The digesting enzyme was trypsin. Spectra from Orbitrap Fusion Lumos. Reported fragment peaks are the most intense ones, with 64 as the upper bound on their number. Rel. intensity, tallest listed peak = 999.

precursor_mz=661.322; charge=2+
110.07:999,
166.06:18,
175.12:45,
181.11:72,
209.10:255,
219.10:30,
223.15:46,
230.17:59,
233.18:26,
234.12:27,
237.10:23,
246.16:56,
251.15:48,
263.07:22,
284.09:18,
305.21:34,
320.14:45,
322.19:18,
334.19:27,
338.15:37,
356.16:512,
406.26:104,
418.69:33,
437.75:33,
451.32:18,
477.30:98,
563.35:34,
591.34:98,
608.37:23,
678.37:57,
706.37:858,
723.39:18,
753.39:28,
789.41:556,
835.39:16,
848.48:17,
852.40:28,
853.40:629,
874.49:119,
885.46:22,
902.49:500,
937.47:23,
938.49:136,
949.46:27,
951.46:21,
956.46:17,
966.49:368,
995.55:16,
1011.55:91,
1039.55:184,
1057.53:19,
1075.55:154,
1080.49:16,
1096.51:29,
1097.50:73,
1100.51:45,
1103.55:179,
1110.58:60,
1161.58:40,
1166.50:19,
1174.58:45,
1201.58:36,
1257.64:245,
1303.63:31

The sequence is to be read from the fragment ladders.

The neutral mass of the precursor (m/z 661.322, 2+) is 1320.629 Da.

From the N-terminus, the b series, with one proton (1.007) as its origin:
b1 406.26: +405.25 = T with the terminal +304.21
b2 477.30: +71.04 = A
b3 591.34: +114.04 = N
b4 706.37: +115.03 = D
b5 853.40: +147.03 = M(+15.99)
b6 966.49: +113.09 = L/I
b7 1103.55: +137.06 = H
b8 1174.58: +71.03 = A
Step from the final b ion to the whole peptide (MH+ - H2O): 129.05 = E

For the matched peptide, [TMTpro]-TANDM[Oxidation]IHAE, the calculated mass is 1320.630 Da. Caveat: nothing in these steps tells L from I.

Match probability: 99%
Assigned peaks: 110.07 immonium H, 706.37 b4, 853.40 b5, 789.41 b5-CH4SO, 356.16 y3, 902.49 b6-CH4SO, 966.49 b6, 209.10 int HA, 1039.55 b7-CH4SO, 1103.55 b7, 1075.55 a7, 938.49 a6, 406.26 b1, 591.34 b3, 477.30 b2, 181.11 int HA-CO, 1110.58 b8-CH4SO, 678.37 a4, 251.15 int IH, 223.15 int IH-CO, 1174.58 b8, 338.15 y3-H2O, 305.21 whole tag, 563.35 a3, 219.10 y2, 949.46 b6-NH3, 263.07 int DM[Oxidation], 322.19 int IHA, 835.39 b5-H2O